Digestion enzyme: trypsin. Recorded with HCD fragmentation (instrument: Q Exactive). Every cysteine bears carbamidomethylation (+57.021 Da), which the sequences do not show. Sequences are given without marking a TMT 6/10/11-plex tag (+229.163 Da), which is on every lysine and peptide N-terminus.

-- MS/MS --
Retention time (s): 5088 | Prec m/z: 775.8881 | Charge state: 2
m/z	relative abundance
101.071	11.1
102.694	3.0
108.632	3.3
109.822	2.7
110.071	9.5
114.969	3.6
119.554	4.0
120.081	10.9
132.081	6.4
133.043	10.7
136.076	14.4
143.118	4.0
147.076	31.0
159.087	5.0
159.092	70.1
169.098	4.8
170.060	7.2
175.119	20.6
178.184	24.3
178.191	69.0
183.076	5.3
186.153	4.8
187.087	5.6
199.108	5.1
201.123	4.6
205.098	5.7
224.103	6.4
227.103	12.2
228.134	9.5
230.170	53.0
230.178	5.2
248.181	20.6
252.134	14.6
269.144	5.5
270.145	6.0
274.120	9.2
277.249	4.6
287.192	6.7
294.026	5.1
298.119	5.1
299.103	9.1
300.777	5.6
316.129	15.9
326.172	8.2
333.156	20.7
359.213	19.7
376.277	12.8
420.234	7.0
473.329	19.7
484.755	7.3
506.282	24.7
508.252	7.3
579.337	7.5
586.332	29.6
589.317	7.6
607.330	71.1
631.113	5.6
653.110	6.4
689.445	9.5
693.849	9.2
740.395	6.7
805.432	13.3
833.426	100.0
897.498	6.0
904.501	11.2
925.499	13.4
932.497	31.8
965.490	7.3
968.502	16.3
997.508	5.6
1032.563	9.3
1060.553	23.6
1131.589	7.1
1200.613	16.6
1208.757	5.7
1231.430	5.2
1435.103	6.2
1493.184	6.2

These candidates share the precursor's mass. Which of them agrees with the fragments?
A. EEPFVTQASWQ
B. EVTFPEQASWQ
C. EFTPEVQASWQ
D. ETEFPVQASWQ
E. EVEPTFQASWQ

Best fit: C
Counting the matched b and y ions gives 6 for A, 6 for B, 9 for C, 7 for D and 6 for E.

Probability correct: 99%
Peak identities: 101.07: immonium Q, 120.08: immonium F, 147.08: y1, 159.09: immonium W, 199.11: int(TP), 227.10: int(PE), 228.13: int(VQ), 230.17: tag ion, 274.12: int(SW), 316.13: y2-17, 326.17: int(PEV), 333.16: y2, 359.21: b1, 506.28: b2, 579.34: a3, 589.32: b3-18, 607.33: b3, 805.43: a5, 833.43: b5, 904.50: a6, 932.50: b6, 1032.56: a7, 1060.55: b7, 1131.59: b8, 1200.61: b9-18